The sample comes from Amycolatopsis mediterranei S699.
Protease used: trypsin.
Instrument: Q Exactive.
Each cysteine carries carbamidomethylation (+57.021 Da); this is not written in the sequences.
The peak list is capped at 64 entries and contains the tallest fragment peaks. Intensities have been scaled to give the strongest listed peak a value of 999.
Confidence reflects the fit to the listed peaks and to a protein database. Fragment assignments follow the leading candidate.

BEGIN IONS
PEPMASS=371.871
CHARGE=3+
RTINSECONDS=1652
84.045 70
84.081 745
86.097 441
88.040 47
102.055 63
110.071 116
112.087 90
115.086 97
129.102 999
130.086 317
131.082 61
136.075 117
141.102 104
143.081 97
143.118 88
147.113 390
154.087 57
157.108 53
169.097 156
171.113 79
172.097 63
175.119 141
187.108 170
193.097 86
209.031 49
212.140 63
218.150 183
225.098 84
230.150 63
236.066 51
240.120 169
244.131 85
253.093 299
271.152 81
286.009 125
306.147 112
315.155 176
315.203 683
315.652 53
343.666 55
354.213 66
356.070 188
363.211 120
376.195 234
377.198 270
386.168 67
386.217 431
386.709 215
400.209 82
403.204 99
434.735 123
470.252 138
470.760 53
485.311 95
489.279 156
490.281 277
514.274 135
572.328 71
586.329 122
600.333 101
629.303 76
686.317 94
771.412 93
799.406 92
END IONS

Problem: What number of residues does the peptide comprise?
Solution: Peptide length = 10 residues.

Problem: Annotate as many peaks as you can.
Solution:
147.113	y1
218.150	y2
315.203	y3
485.311	y5
600.333	y6
271.152	b2
514.274	b4
629.303	b5
315.155	b5^2
686.317	b6
343.666	b6^2
799.406	b7
400.209	b7^2
129.102	y1-H2O
130.086	y1-NH3
470.252	y9-H2O^2
306.147	b5-H2O^2
771.412	a7
84.081	imm(K-NH3)
86.097	imm(L/I)
88.040	imm(D)
112.087	imm(R-NH3)

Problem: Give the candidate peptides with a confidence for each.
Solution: RNDKDGIPAK (secure, 99%)

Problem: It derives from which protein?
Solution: Large ribosomal subunit protein uL2 (rplB, A0A9R0NRE5), residues 69 to 78.

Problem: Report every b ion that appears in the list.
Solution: b2, b4, b5, b6 and b7.

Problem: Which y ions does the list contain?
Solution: y1, y2, y3, y5 and y6.

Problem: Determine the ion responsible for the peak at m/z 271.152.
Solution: m/z 271.152 represents b2, namely the first 2 residues (RN), charge 1+.